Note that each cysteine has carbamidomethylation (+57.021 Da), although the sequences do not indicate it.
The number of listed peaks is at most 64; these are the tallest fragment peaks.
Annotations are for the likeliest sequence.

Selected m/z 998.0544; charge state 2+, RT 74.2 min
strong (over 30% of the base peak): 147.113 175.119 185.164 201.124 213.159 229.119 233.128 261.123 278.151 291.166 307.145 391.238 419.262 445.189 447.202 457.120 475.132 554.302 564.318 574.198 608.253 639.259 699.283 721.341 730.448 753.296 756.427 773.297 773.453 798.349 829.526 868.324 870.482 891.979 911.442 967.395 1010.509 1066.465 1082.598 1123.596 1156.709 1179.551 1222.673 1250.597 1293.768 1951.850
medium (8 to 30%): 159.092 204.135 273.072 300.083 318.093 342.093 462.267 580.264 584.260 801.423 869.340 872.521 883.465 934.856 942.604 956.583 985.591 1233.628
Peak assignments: 147.113 (y1); 159.092 (immonium W); 185.164 (a2); 204.135 (y2); 213.159 (b2); 291.166 (y3); 447.202 (internal PYW); 462.267 (y4); 584.260 (internal PYWH); 756.427 (y7-NH3); 773.453 (y7); 872.521 (y8); 883.465 (y15-NH3++); 891.979 (y15++); 911.442 (b7); 1010.509 (b8); 1123.596 (b9); 1222.673 (b10)
ID: VLPYWHDVIVPTIK[Carbamyl]SGK
Certainty: strong
Also possible: none
Modifications: carbamylation on K14
Explained intensity: 28%
Backbone bonds with an ion: 9 of 16
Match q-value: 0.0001

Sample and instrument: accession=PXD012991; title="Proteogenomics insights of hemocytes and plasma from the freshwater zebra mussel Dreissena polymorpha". Organism: Dreissena polymorpha. The peptides come from proteins digested with trypsin. Mass spectrometer used: Q Exactive.